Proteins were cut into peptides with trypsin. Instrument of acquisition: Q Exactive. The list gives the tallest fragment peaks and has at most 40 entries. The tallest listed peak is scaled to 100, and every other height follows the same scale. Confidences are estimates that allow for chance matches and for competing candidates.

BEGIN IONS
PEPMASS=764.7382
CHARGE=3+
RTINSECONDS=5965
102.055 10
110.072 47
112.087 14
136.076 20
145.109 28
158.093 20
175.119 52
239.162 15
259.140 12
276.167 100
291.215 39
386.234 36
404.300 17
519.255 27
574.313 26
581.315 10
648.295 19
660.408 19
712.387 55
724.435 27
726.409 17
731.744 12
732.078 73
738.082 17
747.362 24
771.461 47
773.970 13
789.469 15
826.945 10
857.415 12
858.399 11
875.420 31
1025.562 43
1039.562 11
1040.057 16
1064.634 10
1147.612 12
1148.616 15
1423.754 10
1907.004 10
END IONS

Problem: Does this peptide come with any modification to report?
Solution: Yes. Modification(s): an iTRAQ 4-plex tag on the N-terminus, an iTRAQ 4-plex tag on K1, phosphorylation on S3 and an iTRAQ 4-plex tag on K8.

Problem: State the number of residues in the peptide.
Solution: A total of 15 residues.

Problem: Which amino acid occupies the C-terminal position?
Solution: R (arginine).

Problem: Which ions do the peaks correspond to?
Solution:
175.12	y1
276.17	y2
519.26	y4
648.30	y5
747.36	y6
875.42	y7
1147.61	y8
574.31	y8++
1423.75	y10
712.39	y10++
158.09	y1-NH3
259.14	y2-NH3
857.42	y7-H2O
858.40	y7-NH3
771.46	b5-H3PO4
386.23	b5-H3PO4++
660.41	b8-H3PO4++
724.44	b9-H3PO4++
773.97	b10-H3PO4++
732.08	precursor-H3PO4+++
102.06	imm E
112.09	imm R-NH3
136.08	imm Y
145.11	tag ion
1148.62	y8 isotope

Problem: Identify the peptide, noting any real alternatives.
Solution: [iTRAQ4plex]-K[iTRAQ4plex]GS[Phospho]LDYLK[iTRAQ4plex]QVENETR
Confidence: 99%

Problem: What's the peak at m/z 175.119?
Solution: What appears at m/z 175.119 is y1, namely the last residue (R), charge 1+.